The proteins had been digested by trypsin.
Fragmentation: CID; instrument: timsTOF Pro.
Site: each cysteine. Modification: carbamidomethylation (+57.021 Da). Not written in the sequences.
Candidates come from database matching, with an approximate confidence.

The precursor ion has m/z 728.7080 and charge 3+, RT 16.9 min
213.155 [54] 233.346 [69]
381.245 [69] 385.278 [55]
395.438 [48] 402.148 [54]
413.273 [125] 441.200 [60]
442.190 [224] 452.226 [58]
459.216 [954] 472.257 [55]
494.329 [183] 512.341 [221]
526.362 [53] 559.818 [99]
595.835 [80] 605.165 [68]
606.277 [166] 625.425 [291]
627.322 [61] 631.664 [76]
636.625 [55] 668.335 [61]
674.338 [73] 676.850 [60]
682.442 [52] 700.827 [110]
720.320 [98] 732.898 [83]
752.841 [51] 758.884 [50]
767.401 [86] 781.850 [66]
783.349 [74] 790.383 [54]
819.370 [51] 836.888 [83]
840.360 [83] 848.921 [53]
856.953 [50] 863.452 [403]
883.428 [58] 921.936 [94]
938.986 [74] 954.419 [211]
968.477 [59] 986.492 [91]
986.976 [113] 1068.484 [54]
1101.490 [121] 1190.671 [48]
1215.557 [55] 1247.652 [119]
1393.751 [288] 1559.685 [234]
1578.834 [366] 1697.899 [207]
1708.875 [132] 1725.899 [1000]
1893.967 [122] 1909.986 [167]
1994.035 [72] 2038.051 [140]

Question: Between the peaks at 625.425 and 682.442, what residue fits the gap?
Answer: The peaks are 57.017 apart, matching glycine (G) with residue mass 57.021.

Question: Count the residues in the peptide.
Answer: It contains 21 residues.

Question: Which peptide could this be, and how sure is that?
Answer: VLLSVLGNHQGAGFANFPSQQ (confidence 99%)

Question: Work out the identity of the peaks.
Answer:
  1725.899 b17
  459.216 y4
  863.452 b17++
  1578.834 b16
  625.425 b6
  1393.751 b14
  1559.685 y15
  442.190 y4-NH3
  512.341 b5
  1697.899 a17
  494.329 b5-H2O
  1909.986 b19
  606.277 y5
  2038.051 b20
  1708.875 b17-NH3
  413.273 b4
  559.818 b11++
  720.320 y6
  986.492 y19++
  732.898 b15++
  836.888 y16++
  441.200 y4-H2O
  385.278 a4
  213.155 b2
  682.442 b7

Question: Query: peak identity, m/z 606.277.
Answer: The signal at m/z 606.277 corresponds to y5, namely the last 5 residues (FPSQQ), charge 1+.

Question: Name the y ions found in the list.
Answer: y4, y5, y6, y15, y16 and y19.

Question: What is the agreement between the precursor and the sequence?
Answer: The computed m/z is 728.7114; the error is therefore -4.7 ppm.

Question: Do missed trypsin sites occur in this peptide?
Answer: Zero missed sites.